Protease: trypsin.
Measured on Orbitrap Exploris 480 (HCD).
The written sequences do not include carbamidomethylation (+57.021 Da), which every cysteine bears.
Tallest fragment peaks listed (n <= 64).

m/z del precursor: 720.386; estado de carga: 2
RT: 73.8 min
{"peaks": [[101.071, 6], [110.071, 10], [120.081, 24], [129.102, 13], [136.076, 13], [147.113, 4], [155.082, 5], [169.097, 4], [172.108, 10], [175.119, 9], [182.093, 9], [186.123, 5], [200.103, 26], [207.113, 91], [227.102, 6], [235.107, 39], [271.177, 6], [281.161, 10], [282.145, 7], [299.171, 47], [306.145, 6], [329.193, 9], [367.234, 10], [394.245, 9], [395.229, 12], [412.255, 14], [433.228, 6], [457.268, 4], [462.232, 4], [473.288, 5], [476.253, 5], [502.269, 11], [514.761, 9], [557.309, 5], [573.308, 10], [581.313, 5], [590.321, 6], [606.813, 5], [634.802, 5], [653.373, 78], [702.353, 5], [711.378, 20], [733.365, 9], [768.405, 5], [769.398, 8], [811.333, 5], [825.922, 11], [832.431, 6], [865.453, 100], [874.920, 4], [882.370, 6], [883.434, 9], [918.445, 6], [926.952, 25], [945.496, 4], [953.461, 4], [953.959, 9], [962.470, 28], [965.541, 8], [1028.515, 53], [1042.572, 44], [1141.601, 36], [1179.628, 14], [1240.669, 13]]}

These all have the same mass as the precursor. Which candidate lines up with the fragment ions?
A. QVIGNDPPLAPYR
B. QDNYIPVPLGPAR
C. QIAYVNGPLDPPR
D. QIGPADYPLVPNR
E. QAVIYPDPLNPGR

QAVIYPDPLNPGR, listed as E. b and y ions matched to peaks: 2 for A, 1 for B, 4 for C, 3 for D and 13 for E.

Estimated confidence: secure, 99%
Peak annotations:
  175.119 y1
  329.193 y3
  653.373 y6
  768.405 y7
  865.453 y8
  433.228 y8²⁺
  1028.515 y9
  514.761 y9²⁺
  1141.601 y10
  1240.669 y11
  200.103 b2
  299.171 b3
  412.255 b4
  182.093 b2-H2O
  281.161 b3-H2O
  282.145 b3-NH3
  394.245 b4-H2O
  395.229 b4-NH3
  557.309 b5-H2O
  101.071 a1
  172.108 a2
  271.177 a3
  711.378 precursor-H2O²⁺
  155.082 int PG
  136.076 imm Y
Likely also present: SFASDNNSGVHPLVMEALNR, 3+, precursor 720.01. Ions: b2 235.107, b3 306.145, y6 733.365, y7 832.431, y9 1042.572, y10 1179.628